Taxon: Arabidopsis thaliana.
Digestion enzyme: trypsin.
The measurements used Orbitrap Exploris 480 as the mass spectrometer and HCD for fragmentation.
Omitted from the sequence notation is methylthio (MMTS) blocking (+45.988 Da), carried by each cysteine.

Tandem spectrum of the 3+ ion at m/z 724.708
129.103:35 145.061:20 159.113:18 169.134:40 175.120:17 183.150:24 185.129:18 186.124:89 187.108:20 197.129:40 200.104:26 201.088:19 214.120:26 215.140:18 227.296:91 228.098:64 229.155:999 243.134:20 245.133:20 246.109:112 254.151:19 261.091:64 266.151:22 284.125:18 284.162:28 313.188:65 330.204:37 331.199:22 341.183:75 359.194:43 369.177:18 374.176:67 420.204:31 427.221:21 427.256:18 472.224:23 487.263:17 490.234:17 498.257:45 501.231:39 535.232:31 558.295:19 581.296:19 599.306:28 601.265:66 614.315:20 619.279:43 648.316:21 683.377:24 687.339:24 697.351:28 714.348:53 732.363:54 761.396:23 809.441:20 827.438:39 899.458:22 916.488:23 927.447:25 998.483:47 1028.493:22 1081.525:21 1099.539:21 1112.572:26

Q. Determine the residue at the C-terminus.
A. It is leucine or isoleucine (L/I).

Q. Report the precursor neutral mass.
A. 2171.102 Da; that is (m/z − 1.00728) times 3.

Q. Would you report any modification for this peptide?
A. No, none to report.

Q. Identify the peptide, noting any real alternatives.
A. SGTIMELLAEDGKPVSVDTPL, 99%

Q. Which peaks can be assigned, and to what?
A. b2 (145.061) | internal VS-28 (159.113) | internal PV-28 (169.134) | internal LA (185.129) | internal GK (186.124) | internal VS (187.108) | internal PV (197.129) | internal AE (201.088) | internal TI (215.140) | b3-18 (228.098) | y2 (229.155) | internal EL (243.134) | internal IM (245.133) | b3 (246.109) | internal ME (261.091) | internal PVS-18 (266.151) | internal PVS (284.162) | y3 (330.204) | a4 (331.199) | b4-18 (341.183) | b4 (359.194) | internal IME (374.176) | y4-18 (427.221) | internal ELLA (427.256) | b5-18 (472.224) | internal IMEL (487.263) | b5 (490.234) | internal PVSVD (498.257) | internal PVSVDT (599.306) | b6-18 (601.265) | b6 (619.279) | b7-18 (714.348) | b7 (732.363) | y8-18 (809.441) | b9 (916.488)

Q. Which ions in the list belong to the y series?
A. y2 and y3.

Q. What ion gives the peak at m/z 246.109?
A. m/z 246.109 is labelled b3, which refers to the first 3 residues (SGT), charge 1+.